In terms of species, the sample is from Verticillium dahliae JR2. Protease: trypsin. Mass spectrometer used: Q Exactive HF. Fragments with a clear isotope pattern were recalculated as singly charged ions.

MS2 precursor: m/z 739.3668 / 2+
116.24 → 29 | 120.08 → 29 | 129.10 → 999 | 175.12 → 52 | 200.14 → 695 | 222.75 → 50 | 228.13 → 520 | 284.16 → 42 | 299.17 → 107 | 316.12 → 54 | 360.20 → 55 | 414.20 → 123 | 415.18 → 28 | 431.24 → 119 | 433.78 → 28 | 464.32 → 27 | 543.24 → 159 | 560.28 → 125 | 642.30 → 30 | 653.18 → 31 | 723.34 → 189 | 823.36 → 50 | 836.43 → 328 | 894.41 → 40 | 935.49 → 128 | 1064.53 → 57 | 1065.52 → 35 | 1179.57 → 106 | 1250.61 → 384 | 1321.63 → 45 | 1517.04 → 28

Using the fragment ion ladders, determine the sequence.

Precursor at m/z 739.3668 and 2+, hence neutral mass 1476.719 Da.

y series, C-terminal residue first, counted from water plus a proton (19.018):
y1 175.12: +156.10 = R
y(n) 360.20: +185.08 = a mass that would fit A + N, or G + Q
y(n) 431.24: +71.04 = A
y(n) 560.28: +129.04 = E
y(n) 723.34: +163.06 = Y
y(n) 836.43: +113.09 = L/I
y(n) 935.49: +99.06 = V
y(n) 1064.53: +129.04 = E
y(n) 1179.57: +115.04 = D
y(n) 1250.61: +71.04 = A
From the final y ion to the full peptide (MH+): 227.12 = a mass that would fit L/I + N, or Q + V

Start at 1.007 (a proton) and follow the b series from the N-terminus:
b2 228.13: +227.12 = a mass that would fit A + R, or L/I + N, or Q + V
b3 299.17: +71.04 = A
b4 414.20: +115.03 = D
b5 543.24: +129.04 = E
b6 642.30: +99.06 = V

Sequence with mass gaps: [gap 227.12]ADEVLYEA[gap 185.08]R. L = Leu or Ile.

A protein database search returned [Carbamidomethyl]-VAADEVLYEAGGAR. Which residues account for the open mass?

227.12 Da is [Carbamidomethyl]-VA, whose residues add up to 227.127.
185.08 Da is GGA, whose residues add up to 185.080.
Peptide mass: 1476.721 Da (calculated).

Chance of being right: 0.85
Fragment matches:
mz,ion
175.12,y1
360.20,y4
431.24,y5
560.28,y6
723.34,y7
836.43,y8
935.49,y9
1064.53,y10
1179.57,y11
1250.61,y12
1321.63,y13
228.13,b2
299.17,b3
414.20,b4
543.24,b5
642.30,b6
129.10,a1
200.14,a2
316.12,int ADE
415.18,int ADEV